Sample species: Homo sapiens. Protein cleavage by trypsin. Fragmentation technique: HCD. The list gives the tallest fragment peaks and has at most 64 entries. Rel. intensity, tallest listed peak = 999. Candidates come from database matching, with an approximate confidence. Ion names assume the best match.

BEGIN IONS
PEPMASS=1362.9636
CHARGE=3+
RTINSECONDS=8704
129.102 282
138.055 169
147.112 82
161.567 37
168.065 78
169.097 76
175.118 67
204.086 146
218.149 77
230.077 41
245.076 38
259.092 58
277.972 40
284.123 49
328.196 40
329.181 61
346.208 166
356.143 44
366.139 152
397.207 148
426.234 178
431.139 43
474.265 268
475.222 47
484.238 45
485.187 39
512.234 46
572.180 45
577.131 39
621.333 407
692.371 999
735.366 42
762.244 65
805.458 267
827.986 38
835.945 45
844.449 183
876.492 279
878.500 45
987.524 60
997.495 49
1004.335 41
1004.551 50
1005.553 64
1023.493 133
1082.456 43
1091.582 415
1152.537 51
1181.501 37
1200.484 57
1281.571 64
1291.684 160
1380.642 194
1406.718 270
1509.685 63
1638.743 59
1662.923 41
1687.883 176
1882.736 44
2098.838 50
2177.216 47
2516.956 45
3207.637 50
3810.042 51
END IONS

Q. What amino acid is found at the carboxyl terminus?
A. It is lysine (K).

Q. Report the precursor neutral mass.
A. A neutral mass of 4085.869 Da follows from (m/z − 1.00728) × 3.

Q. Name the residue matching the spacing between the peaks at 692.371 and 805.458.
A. Spacing 113.087 -> leucine or isoleucine (L/I), residue mass 113.084.

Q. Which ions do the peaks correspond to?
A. y(1) 147.112 | y(2) 218.149 | y(3) 346.208 | y(4) 474.265 | y(5) 621.333 | y(6) 692.371 | y(7) 805.458 | y(8) 876.492 | y(9) 1004.551 | y(10) 1091.582 | y(12) 1291.684 | y(13) 1406.718 | y(16) 1687.883 | y(16) 2+ 844.449 | b(4) 426.234 | b(9) 1023.493 | b(10) 1152.537 | b(11) 1281.571 | b(12) 1380.642 | b(13) 1509.685 | b(14) 1638.743 | b(21) 2+ 1200.484 | y(1)-H2O 129.102 | y(3)-H2O 328.196 | y(3)-NH3 329.181 | y(9)-NH3 987.524 | y(16)-NH3 2+ 835.945 | int AP 169.097 | int ED 245.076 | int EE 259.092 | int DPA 284.123 | int EPE 356.143 | int DPAL 397.207 | int EDEG 431.139 | int PALDS 484.238 | int EPEE 485.187

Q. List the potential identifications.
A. KAPEPEEEIEEVEESEDEGEDPALDSLSQAIAFQQAK (secure, 99%)